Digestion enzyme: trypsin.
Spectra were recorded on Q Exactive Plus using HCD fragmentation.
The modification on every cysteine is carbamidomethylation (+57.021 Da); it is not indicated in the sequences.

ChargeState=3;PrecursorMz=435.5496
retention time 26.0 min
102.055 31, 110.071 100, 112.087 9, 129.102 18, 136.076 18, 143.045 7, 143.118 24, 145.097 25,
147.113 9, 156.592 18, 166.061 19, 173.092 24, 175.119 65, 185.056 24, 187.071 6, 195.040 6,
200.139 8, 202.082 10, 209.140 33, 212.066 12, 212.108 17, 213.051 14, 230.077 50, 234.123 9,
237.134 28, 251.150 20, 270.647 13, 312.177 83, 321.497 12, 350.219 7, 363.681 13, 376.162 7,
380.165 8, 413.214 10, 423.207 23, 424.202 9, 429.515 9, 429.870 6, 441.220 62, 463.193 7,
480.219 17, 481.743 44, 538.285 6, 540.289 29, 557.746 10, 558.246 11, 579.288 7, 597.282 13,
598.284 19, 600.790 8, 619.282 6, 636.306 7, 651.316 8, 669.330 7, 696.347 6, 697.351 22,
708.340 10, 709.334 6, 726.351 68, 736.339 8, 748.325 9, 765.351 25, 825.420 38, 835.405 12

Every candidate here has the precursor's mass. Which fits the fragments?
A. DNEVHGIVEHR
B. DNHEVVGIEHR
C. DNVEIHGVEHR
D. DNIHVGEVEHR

It is D, DNIHVGEVEHR.

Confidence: 0.99
Identified fragments:
175.12  y1
312.18  y2
156.59  y2 2+
441.22  y3
540.29  y4
270.65  y4 2+
669.33  y5
726.35  y6
363.68  y6 2+
825.42  y7
413.21  y7 2+
481.74  y8 2+
321.50  y8 3+
538.29  y9 2+
230.08  b2
480.22  b4
579.29  b5
636.31  b6
765.35  b7
423.21  y3-H2O
212.11  y3-H2O 2+
651.32  y5-H2O
708.34  y6-H2O
212.07  b2-H2O
213.05  b2-NH3
463.19  b4-NH3
619.28  b6-NH3
748.33  b7-NH3
202.08  a2
429.87  precursor-NH3 3+
187.07  int. GE
209.14  int. HV-CO
237.13  int. HV
251.15  int. IH
350.22  int. IHV
102.06  imm. E
110.07  imm. H
112.09  imm. R-NH3